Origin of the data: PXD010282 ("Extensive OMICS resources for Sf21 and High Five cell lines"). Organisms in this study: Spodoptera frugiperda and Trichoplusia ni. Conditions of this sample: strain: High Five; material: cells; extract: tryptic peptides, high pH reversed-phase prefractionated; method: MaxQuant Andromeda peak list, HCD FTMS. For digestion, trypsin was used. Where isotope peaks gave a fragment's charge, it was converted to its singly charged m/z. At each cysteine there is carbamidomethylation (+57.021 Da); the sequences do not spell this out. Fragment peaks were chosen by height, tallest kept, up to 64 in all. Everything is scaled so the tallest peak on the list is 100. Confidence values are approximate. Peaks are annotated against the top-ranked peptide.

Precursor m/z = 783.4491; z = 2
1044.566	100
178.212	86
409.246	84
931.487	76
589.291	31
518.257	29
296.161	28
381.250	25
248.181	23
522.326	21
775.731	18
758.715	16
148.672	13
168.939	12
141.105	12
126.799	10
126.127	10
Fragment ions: 518.257: y5, 589.291: y6, 931.487: y9, 1044.566: y10, 296.161: b3, 409.246: b4, 522.326: b5, 381.250: a4
Top hit: [Gln->pyro-Glu]-QIALLLTQIAAQGDK (prob. 0.90)
Chemical formula: C70H120N18O22
Calculated mass: 1564.8825 Da
Intensity explained: 66%
Cleavages seen: 6 of 14
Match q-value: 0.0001
Protein match: Bifunctional glutamate/proline--tRNA ligase (LOC113498448, A0A7E5W0U1)
Location: 1028-1042
Observed mass: 1564.884 Da
Order not shown by the fragments: Q1-A3, T7-I9, A11-K15